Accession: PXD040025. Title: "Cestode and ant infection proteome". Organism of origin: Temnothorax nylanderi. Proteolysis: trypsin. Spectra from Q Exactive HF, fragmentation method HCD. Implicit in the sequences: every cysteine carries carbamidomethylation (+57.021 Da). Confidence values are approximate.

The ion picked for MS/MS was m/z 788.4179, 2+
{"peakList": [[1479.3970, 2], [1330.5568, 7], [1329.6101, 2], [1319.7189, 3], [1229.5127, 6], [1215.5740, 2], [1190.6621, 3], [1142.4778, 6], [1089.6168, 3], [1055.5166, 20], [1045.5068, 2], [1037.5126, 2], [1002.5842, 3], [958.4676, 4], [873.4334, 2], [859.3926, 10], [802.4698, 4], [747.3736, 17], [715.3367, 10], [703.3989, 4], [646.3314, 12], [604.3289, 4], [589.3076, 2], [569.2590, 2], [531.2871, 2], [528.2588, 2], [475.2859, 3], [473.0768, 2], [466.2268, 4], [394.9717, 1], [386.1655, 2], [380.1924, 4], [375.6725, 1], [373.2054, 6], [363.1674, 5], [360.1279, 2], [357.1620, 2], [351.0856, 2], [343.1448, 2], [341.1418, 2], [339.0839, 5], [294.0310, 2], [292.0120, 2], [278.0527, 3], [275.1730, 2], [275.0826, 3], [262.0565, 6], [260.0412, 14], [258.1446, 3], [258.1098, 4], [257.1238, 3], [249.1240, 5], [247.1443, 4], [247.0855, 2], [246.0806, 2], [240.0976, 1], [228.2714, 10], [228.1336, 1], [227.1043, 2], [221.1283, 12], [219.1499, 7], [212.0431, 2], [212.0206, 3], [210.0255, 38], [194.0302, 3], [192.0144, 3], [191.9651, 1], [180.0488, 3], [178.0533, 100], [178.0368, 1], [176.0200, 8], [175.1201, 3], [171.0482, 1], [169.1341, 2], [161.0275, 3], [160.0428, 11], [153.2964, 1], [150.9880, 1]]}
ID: GAQETSSIVVETVQK
Match confidence: 0.90
Calculated mass: 1574.8152 Da | Error: +3.9 ppm | Intensity explained: 9% | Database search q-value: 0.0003 | Protein: Filamin-A isoform X6 (LOC112459901, A0A6J1QE50) | Location: 2416-2430 | Observed mass: 1574.821 Da
Interpreted peaks:
m/z 275.17: y2
m/z 475.29: y4
m/z 604.33: y5
m/z 703.40: y6
m/z 802.47: y7
m/z 1002.58: y9
m/z 1089.62: y10
m/z 1190.66: y11
m/z 1319.72: y12
m/z 257.12: b3
m/z 386.17: b4
m/z 873.43: b9
m/z 258.14: y2-NH3
m/z 240.10: b3-NH3